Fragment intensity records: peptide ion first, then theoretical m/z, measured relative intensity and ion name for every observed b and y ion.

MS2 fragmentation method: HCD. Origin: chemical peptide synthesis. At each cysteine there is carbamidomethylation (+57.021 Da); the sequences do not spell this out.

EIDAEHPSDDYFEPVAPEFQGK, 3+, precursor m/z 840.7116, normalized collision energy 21
204.134	3	y2+
332.193	1	y3+
353.182	4	y6++
388.701	3	y7++
479.261	2	y4+
486.761	100	y9++
551.282	7	y10++
624.817	1	y11++
636.754	5	b11++
695.299	3	b6+
705.357	42	y6+
706.348	16	y12++
710.289	11	b12++
774.810	25	b13++
776.394	23	y7+
823.336	8	b14++
872.870	6	b15++
875.462	7	y8+
908.389	9	b16++
972.515	68	y9+
1101.557	7	y10+
1109.438	3	b10+
1139.500	3	y20++
1248.626	2	y11+
1272.501	11	b11+
1419.570	10	b12+
1548.613	28	b13+

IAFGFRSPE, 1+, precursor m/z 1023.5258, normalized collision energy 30
185.128	7	b2+
245.113	21	y2+
332.145	20	y3+
389.218	14	b4+
488.246	9	y4+
536.287	8	b5+
692.388	100	b6+
779.420	55	b7+
876.473	12	b8+
910.442	11	y8+

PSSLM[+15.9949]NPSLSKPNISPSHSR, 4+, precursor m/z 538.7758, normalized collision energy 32
175.119	6	y1+
185.092	16	b2+
200.109	1	y3++
262.151	6	y2+
272.124	8	b3+
292.151	22	y5++
335.667	13	y6++
385.208	24	b4+
399.210	9	y3+
486.242	12	y4+
497.757	41	y9++
502.939	41	y14+++
532.244	27	b5+
561.804	14	y10++
583.295	100	y5+
605.320	23	y11++
646.286	37	b6+
661.862	32	y12++
670.327	38	y6+
685.343	10	b13++
705.378	40	y13++
753.905	49	y14++
783.411	6	y7+
810.926	7	y15++
830.371	5	b8+
884.444	2	y16++
897.454	6	y8+
943.455	5	b9+
994.506	54	y9+
1209.633	2	y11+

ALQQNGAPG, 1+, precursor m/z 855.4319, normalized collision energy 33
173.092	100	y2+
185.128	56	b2+
313.187	100	b3+
441.246	48	b4+
555.289	55	b5+
612.310	28	b6+
683.347	71	b7+

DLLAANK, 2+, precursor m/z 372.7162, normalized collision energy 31
147.113	35	y1+
229.118	45	b2+
258.661	2	y5++
261.156	51	y2+
332.193	46	y3+
342.202	4	b3+
403.230	84	y4+
516.314	100	y5+
629.398	5	y6+

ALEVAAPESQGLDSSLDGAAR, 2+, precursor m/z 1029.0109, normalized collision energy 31
175.119	3	y1+
185.128	17	b2+
246.156	3	y2+
314.171	27	b3+
374.215	36	y4+
413.239	12	b4+
484.277	15	b5+
489.242	5	y5+
555.314	7	b6+
602.326	2	y6+
689.358	4	y7+
751.858	23	y15++
776.390	24	y8+
787.376	6	y16++
891.417	13	y9+
1004.501	4	y10+
1061.522	18	y11+
1189.581	6	y12+
1276.613	15	y13+
1405.655	4	y14+
1502.708	100	y15+
1573.745	19	y16+
1644.782	14	y17+

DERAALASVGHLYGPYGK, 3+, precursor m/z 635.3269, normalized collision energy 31
147.113	39	y1+
204.134	54	y2+
245.077	2	b2+
328.672	2	b6++
364.190	3	b7++
367.198	12	y3+
399.213	3	y7++
401.178	4	b3+
407.706	6	b8++
464.250	20	y4+
467.743	35	y8++
485.751	2	b10++
496.253	16	y9++
521.272	41	y5+
543.252	15	b5+
545.788	10	y10++
554.281	100	b11++
589.304	9	y11++
610.823	48	b12++
624.822	4	y12++
656.336	17	b6+
681.364	5	y13++
684.335	77	y6+
692.354	23	b13++
720.865	59	b14++
727.373	25	b7+
752.401	4	y15++
769.392	5	b15++
797.419	56	y7+
814.405	39	b8+
850.923	10	b16++
879.434	10	b17++
913.474	23	b9+
934.478	12	y8+
970.495	76	b10+
991.500	28	y9+
1107.554	7	b11+
1177.600	4	y11+
1220.638	4	b12+